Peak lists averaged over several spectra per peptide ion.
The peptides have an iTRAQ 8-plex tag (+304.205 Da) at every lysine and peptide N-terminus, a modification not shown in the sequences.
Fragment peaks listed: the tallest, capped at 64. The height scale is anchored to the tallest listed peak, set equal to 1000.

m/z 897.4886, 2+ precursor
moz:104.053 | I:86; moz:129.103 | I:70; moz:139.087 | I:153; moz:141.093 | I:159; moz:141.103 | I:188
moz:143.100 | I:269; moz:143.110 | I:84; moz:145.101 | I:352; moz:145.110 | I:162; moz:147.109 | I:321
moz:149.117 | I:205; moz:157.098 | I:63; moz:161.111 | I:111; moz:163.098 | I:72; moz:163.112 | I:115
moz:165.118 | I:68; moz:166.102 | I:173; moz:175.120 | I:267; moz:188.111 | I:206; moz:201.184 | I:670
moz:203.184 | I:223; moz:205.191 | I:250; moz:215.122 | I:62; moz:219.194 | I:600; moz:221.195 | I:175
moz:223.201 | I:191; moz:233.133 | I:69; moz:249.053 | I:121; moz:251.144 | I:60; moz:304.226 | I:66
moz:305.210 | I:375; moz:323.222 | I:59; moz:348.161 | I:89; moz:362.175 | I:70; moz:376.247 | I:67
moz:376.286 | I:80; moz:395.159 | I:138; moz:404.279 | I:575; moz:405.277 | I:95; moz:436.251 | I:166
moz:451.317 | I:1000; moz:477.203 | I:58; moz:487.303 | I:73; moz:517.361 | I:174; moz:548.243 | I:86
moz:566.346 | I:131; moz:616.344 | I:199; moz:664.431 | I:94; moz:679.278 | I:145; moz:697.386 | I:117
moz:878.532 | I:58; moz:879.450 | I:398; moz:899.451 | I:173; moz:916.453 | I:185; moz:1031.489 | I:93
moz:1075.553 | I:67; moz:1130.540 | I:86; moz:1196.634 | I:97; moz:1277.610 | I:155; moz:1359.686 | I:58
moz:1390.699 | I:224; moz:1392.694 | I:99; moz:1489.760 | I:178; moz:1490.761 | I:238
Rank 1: VLFVDQGDEQALR
Confidence: 99%
Alternatives: none
Elemental formula: C72[13C]7H128N21[15N]O25
Explained intensity: 29%
Source protein: Cystathionine gamma-synthase (metB, P00935)
Residues: 119-131
Marked peaks: 175.12 y1 +R | 487.30 y4 +QAL | 616.34 y5 +E | 916.45 y8 +QGD | 1031.49 y9 +D | 1130.54 y10 +V | 1277.61 y11 +F | 1390.70 y12 +L | 404.28 b1 +V | 517.36 b2 +L | 664.43 b3 +F | 878.53 b5 +VD | 899.45 y8-NH3 | 1489.76 b11-NH3 | 376.29 a1 | 362.18 internal FVD | 305.21 cleaved tag | 405.28 b1 isotope | 1490.76 b11-NH3 isotope

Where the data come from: Sample: Escherichia coli. The experiment used HCD for fragmentation.